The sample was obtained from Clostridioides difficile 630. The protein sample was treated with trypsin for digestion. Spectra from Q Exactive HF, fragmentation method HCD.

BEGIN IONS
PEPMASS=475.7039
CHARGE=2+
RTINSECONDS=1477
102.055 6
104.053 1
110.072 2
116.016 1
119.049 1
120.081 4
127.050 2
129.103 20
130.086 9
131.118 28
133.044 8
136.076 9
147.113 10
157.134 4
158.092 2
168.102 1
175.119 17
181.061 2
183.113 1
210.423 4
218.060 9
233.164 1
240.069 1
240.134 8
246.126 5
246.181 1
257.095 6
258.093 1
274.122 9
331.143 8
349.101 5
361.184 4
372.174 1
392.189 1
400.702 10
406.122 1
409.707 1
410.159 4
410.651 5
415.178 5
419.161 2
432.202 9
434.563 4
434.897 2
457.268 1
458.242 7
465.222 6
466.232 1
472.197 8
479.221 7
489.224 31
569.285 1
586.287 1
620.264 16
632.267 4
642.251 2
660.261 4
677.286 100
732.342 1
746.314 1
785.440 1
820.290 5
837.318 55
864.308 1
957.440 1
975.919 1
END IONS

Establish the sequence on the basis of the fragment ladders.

Precursor (2+) at m/z 475.7039: neutral mass 949.393 Da.

Beginning at water plus a proton (19.018), read the y ions from the C-terminus:
y1 175.119: +156.101 = R
y3 432.202: +257.083 = maybe C(+57.02) + P, or E + Q; order not shown
y4 489.224: +57.022 = G
y5 620.264: +131.040 = M
y6 677.286: +57.022 = G
y7 837.318: +160.032 = C(+57.02)
Beyond the last y ion, up to the whole peptide (MH+): 113.08 = L/I

Here is the b series, read from the N-terminus and starting from a proton (1.007):
b2 274.122: +273.115 = maybe C(+57.02) + L/I, or S + W; order not shown
b3 331.143: +57.021 = G

From these steps alone: LC[Carbamidomethyl]GMG[gap 257.083]R. I and L are not distinguished.

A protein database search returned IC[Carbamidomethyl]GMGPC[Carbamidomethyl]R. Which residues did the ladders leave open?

PC[Carbamidomethyl] accounts for the 257.083 gap (calc. 257.083).
The whole peptide comes to 949.393 Da, against 949.393 measured.

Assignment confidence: 0.99
Fragment ions:
- y1, 175.12
- y3, 432.20
- y4, 489.22
- y5, 620.26
- y6, 677.29
- y7, 837.32
- y7++, 419.16
- b2, 274.12
- b3, 331.14
- y1-NH3, 158.09
- y3-NH3, 415.18
- y4-NH3, 472.20
- y6-NH3, 660.26
- y7-NH3, 820.29
- y7-NH3++, 410.65
- a2, 246.13
- C[Carbamidomethyl]G internal, 218.06
- PC[Carbamidomethyl] internal, 258.09
- C[Carbamidomethyl]GM internal, 349.10
- C[Carbamidomethyl]GMG internal, 406.12
- M immonium, 104.05
- C(cam) immonium, 133.04